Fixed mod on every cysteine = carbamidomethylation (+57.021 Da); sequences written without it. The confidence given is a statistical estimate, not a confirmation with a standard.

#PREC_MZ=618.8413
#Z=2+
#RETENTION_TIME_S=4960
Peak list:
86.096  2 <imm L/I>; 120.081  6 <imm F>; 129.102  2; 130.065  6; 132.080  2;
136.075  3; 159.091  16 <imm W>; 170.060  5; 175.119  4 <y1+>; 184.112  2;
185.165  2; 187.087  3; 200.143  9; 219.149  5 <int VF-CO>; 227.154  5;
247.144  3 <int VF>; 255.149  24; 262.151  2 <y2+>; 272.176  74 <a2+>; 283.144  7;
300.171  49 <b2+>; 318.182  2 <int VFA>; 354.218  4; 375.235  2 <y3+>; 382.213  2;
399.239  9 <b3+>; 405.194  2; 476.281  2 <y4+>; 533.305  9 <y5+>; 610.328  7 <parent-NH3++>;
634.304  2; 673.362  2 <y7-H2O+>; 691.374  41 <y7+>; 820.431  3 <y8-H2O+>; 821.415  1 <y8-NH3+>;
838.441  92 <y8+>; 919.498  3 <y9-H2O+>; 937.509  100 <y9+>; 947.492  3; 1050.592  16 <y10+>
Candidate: WLVFASGTLSR
Confidence in the match: confident
Mods: none
Chemical formula: C58H89N15O15
Precursor mass error: +1.4 ppm
Explained intensity: 85%
Species: Pisum sativum
Observed mass: 1235.668 Da
Stretches of unproven order: A5-S6

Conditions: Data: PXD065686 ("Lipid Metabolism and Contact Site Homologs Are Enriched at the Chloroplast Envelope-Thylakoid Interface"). This sample is of Lathyrus oleraceus origin. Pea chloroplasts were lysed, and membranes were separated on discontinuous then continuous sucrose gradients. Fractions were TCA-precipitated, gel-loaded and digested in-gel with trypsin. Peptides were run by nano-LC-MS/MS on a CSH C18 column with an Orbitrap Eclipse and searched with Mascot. Recorded for this sample: material: chloroplast membrane fraction; extract: sucrose gradient membrane fraction, in-gel tryptic digest. Proteins were proteolysed with trypsin. Spectra from Orbitrap Eclipse.